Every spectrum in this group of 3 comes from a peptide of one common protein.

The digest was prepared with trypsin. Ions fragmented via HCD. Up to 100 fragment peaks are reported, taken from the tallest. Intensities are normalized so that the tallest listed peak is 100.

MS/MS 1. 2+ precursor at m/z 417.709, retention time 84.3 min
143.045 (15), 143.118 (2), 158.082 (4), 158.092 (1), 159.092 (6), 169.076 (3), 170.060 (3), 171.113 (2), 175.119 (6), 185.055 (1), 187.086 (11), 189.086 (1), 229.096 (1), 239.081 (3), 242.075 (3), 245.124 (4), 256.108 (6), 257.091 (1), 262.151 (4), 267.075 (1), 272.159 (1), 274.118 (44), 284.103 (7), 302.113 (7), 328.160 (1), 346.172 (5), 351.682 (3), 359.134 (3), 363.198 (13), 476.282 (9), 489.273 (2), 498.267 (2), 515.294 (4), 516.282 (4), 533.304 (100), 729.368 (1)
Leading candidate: DWGLTSR
Match confidence: high
Peak identities: 143.12 is int GL-CO; 158.09 is y1-NH3; 159.09 is W immonium; 171.11 is int GL; 175.12 is y1; 189.09 is int TS; 245.12 is y2-NH3; 262.15 is y2; 272.16 is int GLT; 274.12 is a2; 284.10 is b2-H2O; 302.11 is b2; 346.17 is y3-NH3; 351.68 is y6-NH3++; 359.13 is b3; 363.20 is y3; 476.28 is y4; 515.29 is y5-H2O; 516.28 is y5-NH3; 533.30 is y5

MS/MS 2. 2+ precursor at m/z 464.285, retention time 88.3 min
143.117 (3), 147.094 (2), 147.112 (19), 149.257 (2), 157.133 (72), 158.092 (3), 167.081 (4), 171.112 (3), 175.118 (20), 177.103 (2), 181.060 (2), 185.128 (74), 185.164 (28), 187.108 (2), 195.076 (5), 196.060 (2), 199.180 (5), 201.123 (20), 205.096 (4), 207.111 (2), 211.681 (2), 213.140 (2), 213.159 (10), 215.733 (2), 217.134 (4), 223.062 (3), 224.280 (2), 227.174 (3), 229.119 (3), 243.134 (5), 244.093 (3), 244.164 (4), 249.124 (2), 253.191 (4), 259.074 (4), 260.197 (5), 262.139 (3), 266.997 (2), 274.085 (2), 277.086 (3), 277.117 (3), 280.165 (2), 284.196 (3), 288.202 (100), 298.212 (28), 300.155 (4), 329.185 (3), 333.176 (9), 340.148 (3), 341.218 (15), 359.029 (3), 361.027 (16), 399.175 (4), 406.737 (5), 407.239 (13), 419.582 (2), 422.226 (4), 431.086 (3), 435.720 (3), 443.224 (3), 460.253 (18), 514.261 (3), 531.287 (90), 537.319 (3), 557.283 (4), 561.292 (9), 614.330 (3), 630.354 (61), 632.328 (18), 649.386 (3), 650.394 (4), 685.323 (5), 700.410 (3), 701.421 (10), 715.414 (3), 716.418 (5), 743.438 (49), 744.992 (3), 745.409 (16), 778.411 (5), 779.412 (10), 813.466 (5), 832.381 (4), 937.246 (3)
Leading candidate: ALLVAGDLR
Match confidence: high
Peak identities: 143.12 is int VA-CO; 157.13 is a2; 158.09 is y1-NH3; 171.11 is int VA; 175.12 is y1; 185.13 is b2; 185.16 is int LV-CO; 199.18 is int LL-CO; 201.12 is int DL-CO; 213.16 is int LV; 227.17 is int LL; 229.12 is int DL; 244.09 is int AGD; 284.20 is int LVA; 288.20 is y2; 298.21 is b3; 341.22 is int LVAG; 443.22 is y4-NH3; 460.25 is y4; 514.26 is y5-NH3; 531.29 is y5; 630.35 is y6; 743.44 is y7

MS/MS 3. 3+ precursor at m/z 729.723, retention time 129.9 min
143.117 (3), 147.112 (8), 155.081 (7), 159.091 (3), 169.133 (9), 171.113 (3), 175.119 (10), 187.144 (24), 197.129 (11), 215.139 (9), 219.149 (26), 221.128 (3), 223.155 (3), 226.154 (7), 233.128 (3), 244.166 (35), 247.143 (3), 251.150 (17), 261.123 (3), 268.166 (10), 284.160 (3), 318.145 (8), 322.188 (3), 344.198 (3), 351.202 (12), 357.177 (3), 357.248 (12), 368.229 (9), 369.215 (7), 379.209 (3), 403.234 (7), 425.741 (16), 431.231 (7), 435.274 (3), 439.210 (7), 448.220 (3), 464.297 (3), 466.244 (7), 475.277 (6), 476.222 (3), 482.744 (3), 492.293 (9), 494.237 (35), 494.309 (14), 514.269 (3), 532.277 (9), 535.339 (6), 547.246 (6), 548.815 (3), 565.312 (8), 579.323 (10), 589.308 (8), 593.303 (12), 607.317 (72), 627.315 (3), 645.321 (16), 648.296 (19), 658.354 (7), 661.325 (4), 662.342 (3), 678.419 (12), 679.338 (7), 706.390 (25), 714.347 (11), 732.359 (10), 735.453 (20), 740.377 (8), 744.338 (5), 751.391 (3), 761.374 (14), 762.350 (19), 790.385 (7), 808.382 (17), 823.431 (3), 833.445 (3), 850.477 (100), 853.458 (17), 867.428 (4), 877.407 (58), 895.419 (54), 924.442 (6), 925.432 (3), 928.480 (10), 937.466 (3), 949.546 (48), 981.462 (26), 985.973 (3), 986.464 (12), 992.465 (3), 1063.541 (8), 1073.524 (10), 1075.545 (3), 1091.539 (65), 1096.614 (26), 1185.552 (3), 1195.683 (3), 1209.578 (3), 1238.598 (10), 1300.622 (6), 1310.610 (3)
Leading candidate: YPGLTFESPVFVN(+0.98)GAIHLPK
Match confidence: fairly high
Peak identities: 143.12 is int GL-CO; 147.11 is y1; 155.08 is int PG; 169.13 is int PV-CO; 171.11 is int GL; 187.14 is int LT-CO; 197.13 is int PV; 215.14 is int LT; 219.15 is int VF-CO; 223.16 is int IH-CO; 226.15 is y2-H2O; 233.13 is a2; 244.17 is y2; 247.14 is int VF; 251.15 is int IH; 261.12 is b2; 268.17 is int PGL; 284.16 is int SPV; 318.15 is b3; 322.19 is int AIH; 344.20 is int PVF; 357.18 is int N(+0.98)GAI; 357.25 is y3; 368.23 is y7++; 369.22 is int PGLT; 379.21 is int GAIH; 403.23 is a4; 425.74 is y8++; 431.23 is b4; 435.27 is int AIHL; 475.28 is y9++; 494.31 is y4; 514.27 is b5-H2O; 532.28 is b5; 548.82 is y10++; 645.32 is int PGLTFE; 661.33 is b6-H2O; 679.34 is b6; 735.45 is y7; 790.39 is b7-H2O; 808.38 is b7; 833.45 is y8-NH3; 850.48 is y8; 867.43 is a8; 877.41 is b8-H2O; 895.42 is b8; 949.55 is y9; 992.47 is b9; 1063.54 is a10; 1073.52 is b10-H2O; 1091.54 is b10; 1096.61 is y10; 1195.68 is y11; 1238.60 is b11

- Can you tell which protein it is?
  Uncharacterized protein (B9G79_05660, A0A1Z3N6I4, Bdellovibrio bacteriovorus).

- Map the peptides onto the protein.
  ALLVAGDLR (200-208), YPGLTFESPVFVNGAIHLPK (236-255), DWGLTSR (415-421).

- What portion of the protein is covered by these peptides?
  They cover 4% of the protein, 36 of its 901 residues.